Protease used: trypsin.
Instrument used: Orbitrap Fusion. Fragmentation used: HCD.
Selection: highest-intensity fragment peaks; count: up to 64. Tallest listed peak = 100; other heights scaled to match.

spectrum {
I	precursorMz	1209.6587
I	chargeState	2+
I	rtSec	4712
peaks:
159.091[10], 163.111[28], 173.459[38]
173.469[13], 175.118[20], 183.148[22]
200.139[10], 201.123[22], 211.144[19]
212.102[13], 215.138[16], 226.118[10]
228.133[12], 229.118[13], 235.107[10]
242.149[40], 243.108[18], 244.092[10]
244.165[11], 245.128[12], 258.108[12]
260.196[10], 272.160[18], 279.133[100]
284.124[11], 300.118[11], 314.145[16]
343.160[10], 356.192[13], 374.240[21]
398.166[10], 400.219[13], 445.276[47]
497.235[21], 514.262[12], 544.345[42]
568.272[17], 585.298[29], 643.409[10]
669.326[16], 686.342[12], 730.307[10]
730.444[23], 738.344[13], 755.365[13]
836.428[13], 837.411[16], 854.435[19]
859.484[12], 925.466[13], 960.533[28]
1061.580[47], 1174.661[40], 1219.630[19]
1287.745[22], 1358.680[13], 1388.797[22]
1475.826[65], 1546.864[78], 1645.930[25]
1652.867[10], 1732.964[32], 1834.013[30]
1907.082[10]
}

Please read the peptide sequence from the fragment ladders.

The precursor m/z of 1209.6587 at charge 2+ translates to a neutral mass of 2417.303 Da.

y ions in order from the C-terminus, measured from water plus a proton (19.018):
y2 260.196: +241.178 = a gap that could be K + L/I
y3 374.240: +114.044 = N
y4 445.276: +71.036 = A
y5 544.345: +99.069 = V
y6 643.409: +99.064 = V
y7 730.444: +87.035 = S
y8 859.484: +129.040 = E
y9 960.533: +101.049 = T
y10 1061.580: +101.047 = T
y11 1174.661: +113.081 = L/I
y12 1287.745: +113.084 = L/I
y13 1388.797: +101.052 = T
y14 1475.826: +87.029 = S
y15 1546.864: +71.038 = A
y16 1645.930: +99.066 = V
y17 1732.964: +87.034 = S
y18 1834.013: +101.049 = T
MH+ minus the last y ion: 584.30 = a gap (residues unknown)

b ladder, starting at 1.007 for a proton, read from the N-terminus:
b(n) 272.160: +271.153 = a gap (residues unknown)
b(n) 400.219: +128.059 = Q
b(n) 514.262: +114.043 = N
b(n) 585.298: +71.036 = A
b(n) 686.342: +101.044 = T

Result: (271.153 Da)QNATSVASTLLTTESVVAN(241.178 Da), incomplete where a mass is shown. Read L as L or I.

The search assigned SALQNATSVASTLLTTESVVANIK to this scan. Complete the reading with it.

SAL weighs 271.153, for the gap of 271.153.
IK weighs 241.179, for the gap of 241.178.
The peptide's calculated mass is 2417.301 Da.

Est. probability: 99%
Fragment matches:
- y15, 1546.86
- y14, 1475.83
- y4, 445.28
- y10, 1061.58
- y5, 544.35
- internal-LQ, 242.15
- y11, 1174.66
- y17, 1732.96
- y18, 1834.01
- b6, 585.30
- y9, 960.53
- y16, 1645.93
- y7, 730.44
- y13, 1388.80
- y12, 1287.75
- b5-NH3, 497.24
- y3, 374.24
- b9-H2O, 854.44
- internal-QN, 243.11
- b3, 272.16
- b6-NH3, 568.27
- internal-TL, 215.14
- internal-QNA, 314.15
- internal-LQN, 356.19
- b10-H2O, 925.47
- b4, 400.22
- b8-H2O, 755.37
- y8, 859.48
- internal-NI, 228.13
- b5, 514.26
- b7, 686.34
- a3, 244.17
- y2, 260.20
- internal-NI-CO, 200.14
- y6, 643.41